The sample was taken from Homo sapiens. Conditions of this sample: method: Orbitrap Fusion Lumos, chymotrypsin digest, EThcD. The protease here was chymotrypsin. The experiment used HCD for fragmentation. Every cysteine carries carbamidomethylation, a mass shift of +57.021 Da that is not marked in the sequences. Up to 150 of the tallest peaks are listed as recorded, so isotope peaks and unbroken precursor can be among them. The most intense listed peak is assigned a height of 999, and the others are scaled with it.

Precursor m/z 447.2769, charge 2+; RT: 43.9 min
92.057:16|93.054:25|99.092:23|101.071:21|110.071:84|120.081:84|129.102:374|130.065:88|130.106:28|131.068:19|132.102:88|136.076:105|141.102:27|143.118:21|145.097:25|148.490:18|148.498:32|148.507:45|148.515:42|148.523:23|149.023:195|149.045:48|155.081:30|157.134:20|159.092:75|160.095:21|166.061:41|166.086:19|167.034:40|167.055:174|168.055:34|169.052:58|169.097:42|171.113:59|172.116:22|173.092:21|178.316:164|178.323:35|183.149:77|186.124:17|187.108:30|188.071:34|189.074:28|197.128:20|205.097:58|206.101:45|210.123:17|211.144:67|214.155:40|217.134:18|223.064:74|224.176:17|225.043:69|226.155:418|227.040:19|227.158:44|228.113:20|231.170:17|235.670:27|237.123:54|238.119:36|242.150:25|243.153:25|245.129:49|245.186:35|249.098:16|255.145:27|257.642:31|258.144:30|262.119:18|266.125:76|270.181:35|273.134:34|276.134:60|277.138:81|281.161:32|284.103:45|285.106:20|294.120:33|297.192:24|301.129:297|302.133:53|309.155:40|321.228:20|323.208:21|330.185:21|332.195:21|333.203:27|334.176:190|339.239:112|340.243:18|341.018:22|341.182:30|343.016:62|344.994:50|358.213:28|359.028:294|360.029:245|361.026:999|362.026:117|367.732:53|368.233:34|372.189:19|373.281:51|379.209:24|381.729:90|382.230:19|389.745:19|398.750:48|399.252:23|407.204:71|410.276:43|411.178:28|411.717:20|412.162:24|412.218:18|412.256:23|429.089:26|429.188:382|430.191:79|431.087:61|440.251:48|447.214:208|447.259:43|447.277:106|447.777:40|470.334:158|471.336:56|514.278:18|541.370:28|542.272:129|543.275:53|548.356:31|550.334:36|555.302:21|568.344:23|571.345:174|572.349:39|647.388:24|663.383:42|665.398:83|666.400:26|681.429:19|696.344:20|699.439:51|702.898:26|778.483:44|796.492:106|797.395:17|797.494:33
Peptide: PPKPKDVL
Confidence in the match: 0.90
Modifications: none
Theoretical neutral mass: 892.5382 Da
Precursor error: +1.2 ppm
Explained intensity: 11%
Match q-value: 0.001
Order not fixed by the main ion series: P4-K5
Matched peaks:
  571.345 y5
  447.277 precursor^2
  796.492 y7
  381.729 b7^2
  132.102 y1
  699.439 y6
  398.750 y7^2
  778.483 y7-18
  663.383 b6
  447.777 precursor^2 13C
  572.349 y5 13C
  797.494 y7 13C
  548.356 b5
  399.252 y7^2 13C
  323.208 b3
  332.195 b6^2
  389.745 y7-18^2
  382.230 b7^2 13C
  681.429 y6-18
  231.170 y2